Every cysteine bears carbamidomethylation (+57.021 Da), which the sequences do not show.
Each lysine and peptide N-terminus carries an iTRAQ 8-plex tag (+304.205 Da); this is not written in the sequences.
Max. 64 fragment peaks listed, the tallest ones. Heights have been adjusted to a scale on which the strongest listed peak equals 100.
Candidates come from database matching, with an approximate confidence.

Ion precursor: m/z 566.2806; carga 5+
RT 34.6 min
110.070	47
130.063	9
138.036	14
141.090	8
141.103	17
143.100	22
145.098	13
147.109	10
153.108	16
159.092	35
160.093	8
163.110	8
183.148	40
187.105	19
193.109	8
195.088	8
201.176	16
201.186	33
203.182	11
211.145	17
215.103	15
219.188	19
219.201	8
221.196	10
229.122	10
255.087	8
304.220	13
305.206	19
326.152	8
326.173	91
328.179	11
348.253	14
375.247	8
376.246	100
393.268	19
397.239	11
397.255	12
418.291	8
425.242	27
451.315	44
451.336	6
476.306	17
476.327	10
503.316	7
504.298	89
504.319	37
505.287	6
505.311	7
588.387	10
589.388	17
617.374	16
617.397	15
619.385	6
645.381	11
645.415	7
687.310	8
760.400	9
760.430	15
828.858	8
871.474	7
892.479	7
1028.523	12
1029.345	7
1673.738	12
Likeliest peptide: AQIPLDVIWNDDDHMDGHK
Confidence in the match: 99%
Formula: C110[13C]14H191N33[15N]2O38S; Mass error: -19.6 ppm; Bonds covered: 10 of 18; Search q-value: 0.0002; Neutral mass: 2826.367 Da
Identified fragments: 451.315 y1, 588.387 y2, 645.415 y3, 760.430 y4, 1028.523 y6, 687.310 y9 2+, 1673.738 y11, 376.246 b1, 504.298 b2, 617.397 b3, 828.858 y11-NH3 2+, 348.253 a1, 476.306 a2, 589.388 a3, 326.173 internal PLD, 425.242 internal PLDV, 110.070 imm. H, 159.092 imm. W, 160.093 imm. W isotope

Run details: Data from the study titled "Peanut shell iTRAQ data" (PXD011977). Organism(s): Arachis hypogaea. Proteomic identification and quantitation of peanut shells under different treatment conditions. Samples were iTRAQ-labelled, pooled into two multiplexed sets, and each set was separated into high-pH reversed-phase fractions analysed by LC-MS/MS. Sample conditions: run type: fraction series; material: shell; extract: high-pH reversed-phase peptide fraction; itraq channels: mixed treatment conditions. The protease here was trypsin. Measured on TripleTOF 5600.